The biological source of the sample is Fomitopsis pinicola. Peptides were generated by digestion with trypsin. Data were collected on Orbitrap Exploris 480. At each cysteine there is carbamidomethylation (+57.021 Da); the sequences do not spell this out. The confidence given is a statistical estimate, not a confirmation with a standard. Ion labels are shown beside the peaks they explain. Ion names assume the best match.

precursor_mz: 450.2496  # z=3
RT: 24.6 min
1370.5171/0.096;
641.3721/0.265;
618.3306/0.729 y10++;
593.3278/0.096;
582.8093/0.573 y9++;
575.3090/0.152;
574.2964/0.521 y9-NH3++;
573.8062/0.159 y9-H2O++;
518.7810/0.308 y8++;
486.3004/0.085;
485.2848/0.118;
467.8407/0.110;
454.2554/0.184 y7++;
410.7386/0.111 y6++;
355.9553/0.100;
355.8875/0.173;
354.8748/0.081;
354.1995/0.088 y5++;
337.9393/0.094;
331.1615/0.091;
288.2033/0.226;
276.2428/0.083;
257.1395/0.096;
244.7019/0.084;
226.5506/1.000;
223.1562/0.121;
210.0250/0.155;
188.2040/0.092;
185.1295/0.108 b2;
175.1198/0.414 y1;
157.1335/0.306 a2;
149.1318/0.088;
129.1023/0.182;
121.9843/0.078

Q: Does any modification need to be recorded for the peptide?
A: The answer is no.

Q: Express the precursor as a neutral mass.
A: That works out to 1347.727 Da: (m/z − 1.00728) × 3.

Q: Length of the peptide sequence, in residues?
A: Residues: 11.

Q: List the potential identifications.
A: LAQESINYVRR
Confidence in the match: confident, 99%

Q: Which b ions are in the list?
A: b2.

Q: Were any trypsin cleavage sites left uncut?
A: No cut occurred after R10, so the count is 1.